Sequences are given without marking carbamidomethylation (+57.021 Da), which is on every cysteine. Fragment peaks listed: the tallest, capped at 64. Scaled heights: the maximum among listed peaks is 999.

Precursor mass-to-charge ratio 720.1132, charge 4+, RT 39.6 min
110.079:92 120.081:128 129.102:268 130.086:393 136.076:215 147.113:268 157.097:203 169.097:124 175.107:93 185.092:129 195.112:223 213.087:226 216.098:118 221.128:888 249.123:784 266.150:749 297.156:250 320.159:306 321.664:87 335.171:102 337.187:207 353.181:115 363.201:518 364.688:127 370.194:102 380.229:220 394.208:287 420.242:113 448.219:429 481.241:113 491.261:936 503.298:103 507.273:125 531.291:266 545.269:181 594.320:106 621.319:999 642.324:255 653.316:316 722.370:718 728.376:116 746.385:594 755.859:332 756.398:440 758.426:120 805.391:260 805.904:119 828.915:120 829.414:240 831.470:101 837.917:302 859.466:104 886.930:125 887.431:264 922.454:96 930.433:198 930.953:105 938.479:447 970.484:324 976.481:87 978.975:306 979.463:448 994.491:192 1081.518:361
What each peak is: [(147.113, "y1 +K"), (420.242, "y4 +SSV"), (507.273, "y5 +S"), (621.319, "y7 +GG"), (722.370, "y8 +T"), (994.491, "y11 +GSQ"), (1081.518, "y12 +S"), (837.917, "y18++"), (970.484, "y21++ +PPA"), (249.123, "b2 +TF"), (320.159, "b3 +A"), (448.219, "b4 +Q"), (545.269, "b5 +P"), (642.324, "b6 +P"), (938.479, "b9 +PAQ"), (129.102, "y1-H2O"), (130.086, "y1-NH3"), (976.481, "y11-H2O"), (653.316, "y14-NH3++"), (828.915, "y18-H2O++"), (829.414, "y18-NH3++"), (221.128, "a2"), (169.097, "int. PA"), (195.112, "int. PP"), (216.098, "int. SQ"), (266.150, "int. PPA"), (297.156, "int. AQP"), (337.187, "int. APPA"), (353.181, "int. PPAS"), (363.201, "int. PPPA"), (394.208, "int. AQPP"), (481.241, "int. PPASQ"), (491.261, "int. PPPAQ"), (531.291, "int. PPAPPA"), (594.320, "int. PPASQL"), (120.081, "F immonium")]
Best match: TFAQPPPAQPPAPPASQLSGSQTGGSSSVK
Reliability: good
Modifications: none
Elemental formula: C125H197N35O43
Monoisotopic mass: 2876.4305 Da
Error: -2.3 ppm
Explained intensity: 69%
Bond coverage: 14 of 29
Protein's organism: Homo sapiens

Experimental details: Species of origin: Homo sapiens. Precursor fragmentation: HCD.